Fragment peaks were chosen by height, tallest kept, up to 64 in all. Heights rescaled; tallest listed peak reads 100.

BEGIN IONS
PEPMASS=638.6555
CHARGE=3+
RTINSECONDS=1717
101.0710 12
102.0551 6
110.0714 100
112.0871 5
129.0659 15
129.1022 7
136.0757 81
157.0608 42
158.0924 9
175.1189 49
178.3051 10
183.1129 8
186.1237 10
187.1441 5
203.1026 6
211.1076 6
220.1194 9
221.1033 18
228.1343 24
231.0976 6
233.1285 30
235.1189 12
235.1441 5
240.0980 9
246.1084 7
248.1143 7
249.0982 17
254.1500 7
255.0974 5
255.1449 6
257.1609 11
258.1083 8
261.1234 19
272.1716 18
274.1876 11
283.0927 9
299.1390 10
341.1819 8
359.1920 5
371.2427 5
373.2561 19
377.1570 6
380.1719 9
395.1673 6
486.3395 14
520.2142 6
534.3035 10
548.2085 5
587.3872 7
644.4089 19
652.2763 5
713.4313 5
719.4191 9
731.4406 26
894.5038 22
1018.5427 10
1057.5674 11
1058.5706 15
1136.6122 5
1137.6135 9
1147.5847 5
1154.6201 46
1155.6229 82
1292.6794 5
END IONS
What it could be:
* INVYYNEGNQGKYVPR [confident, 99%]
Modifications: none
Theoretical neutral mass: 1912.9432 Da
Error: +0.8 ppm
Precursor neutral mass: 1912.945 Da
Matched peaks: 136.0757 is immonium Y, 175.1189 is y1, 228.1343 is b2, 272.1716 is y2, 101.0710 is immonium Q, 186.1237 is y3++, 534.3035 is y4, 1018.5427 is y9, 719.4191 is y6, 158.0924 is y1-NH3, 255.1449 is y2-NH3, 211.1076 is b2-NH3, 102.0551 is immonium E, 112.0871 is immonium R-NH3, 371.2427 is y3, 1147.5847 is y10

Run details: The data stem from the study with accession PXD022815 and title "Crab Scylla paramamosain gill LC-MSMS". In terms of species, the sample is from Scylla paramamosain. The peptides come from proteins digested with trypsin. The instrument was Orbitrap Fusion Lumos, and the fragmentation method was HCD.